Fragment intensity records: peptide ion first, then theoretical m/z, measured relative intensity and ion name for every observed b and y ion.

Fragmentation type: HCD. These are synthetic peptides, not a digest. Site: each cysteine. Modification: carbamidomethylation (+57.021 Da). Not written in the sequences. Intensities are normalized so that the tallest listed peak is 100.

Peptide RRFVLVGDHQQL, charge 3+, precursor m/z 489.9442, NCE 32
132.102	4	y1
260.160	4	y2
336.719	1	b5++
386.253	1	b6++
388.219	2	y3
472.277	100	b8++
540.807	62	b9++
604.836	26	b10++
668.865	2	b11++
943.547	4	b8

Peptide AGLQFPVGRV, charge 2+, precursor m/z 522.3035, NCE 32
242.150	24	b3
264.169	7	y5++
331.209	7	y3
370.208	9	b4
430.277	4	y4
517.277	4	b5
527.330	100	y5
674.398	65	y6
802.457	23	y7

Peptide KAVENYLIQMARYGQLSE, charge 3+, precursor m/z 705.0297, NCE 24
148.060	37	y1
235.092	71	y2
348.177	13	y3
353.182	2	b6++
409.724	12	b7++
466.266	9	b8++
476.235	4	y4
530.295	7	b9++
591.782	5	y10++
595.816	6	b10++
631.334	3	b11++
648.324	4	y11++
696.320	8	y6
704.866	29	y12++
709.385	23	b12++
790.916	13	b13++
818.441	28	b7
819.427	24	b14++
852.421	7	y7
883.456	90	b15++
923.458	14	y8
931.525	20	b8
939.998	100	b16++
983.514	36	b17++
1054.499	12	y9
1059.583	6	b9
1182.557	10	y10
1190.624	2	b10

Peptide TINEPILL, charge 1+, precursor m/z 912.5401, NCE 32
215.139	25	b2
245.186	33	y2
329.182	44	b3
358.270	4	y3
455.323	100	y4
458.225	42	b4
555.277	14	b5
584.365	4	y5
668.361	21	b6
698.408	2	y6
781.445	13	b7